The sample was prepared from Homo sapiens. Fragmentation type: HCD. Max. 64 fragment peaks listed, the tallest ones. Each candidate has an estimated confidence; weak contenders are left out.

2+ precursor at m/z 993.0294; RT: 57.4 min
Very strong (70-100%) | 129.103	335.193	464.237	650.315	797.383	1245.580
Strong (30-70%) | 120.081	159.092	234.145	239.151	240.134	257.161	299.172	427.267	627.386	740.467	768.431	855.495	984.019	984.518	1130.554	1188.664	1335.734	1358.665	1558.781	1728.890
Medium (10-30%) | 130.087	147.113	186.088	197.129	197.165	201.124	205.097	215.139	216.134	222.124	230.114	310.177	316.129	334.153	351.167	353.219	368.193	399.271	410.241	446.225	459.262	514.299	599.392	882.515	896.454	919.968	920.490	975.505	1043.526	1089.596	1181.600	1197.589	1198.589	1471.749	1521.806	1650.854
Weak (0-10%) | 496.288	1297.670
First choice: KQGLSLIDSFVFWETSK (almost certain)
PTMs: none | Monoisotopic mass: 1984.0306 Da | Explained intensity: 86% | Backbone bonds with an ion: 14 of 16 | Species: Homo sapiens | Observed mass: 1984.044 Da | Residues the ladder does not order: K1-Q2, G3-L4
Ions assigned:
  120.081 imm(F)
  129.103 y1-H2O
  130.087 y1-NH3
  147.113 y1
  159.092 imm(W)
  186.088 int. QG
  201.124 int. LS
  216.134 y2-H2O
  234.145 y2
  239.151 b2-H2O
  240.134 b2-NH3
  257.161 b2
  299.172 int. QGL
  316.129 int. WE
  334.153 int. FW
  335.193 y3
  399.271 a4
  410.241 b4-NH3
  427.267 b4
  446.225 y4-H2O
  464.237 y4
  496.288 b5-H2O
  514.299 b5
  599.392 a6
  627.386 b6
  650.315 y5
  740.467 b7
  797.383 y6
  855.495 b8
  896.454 y7
  919.968 b16 2+
  984.019 precursor-H2O 2+
  984.518 precursor-NH3 2+
  1043.526 y8
  1089.596 b10
  1130.554 y9
  1188.664 b11
  1245.580 y10
  1335.734 b12
  1358.665 y11
  1471.749 y12
  1521.806 b13
  1558.781 y13
  1650.854 b14
  1728.890 y15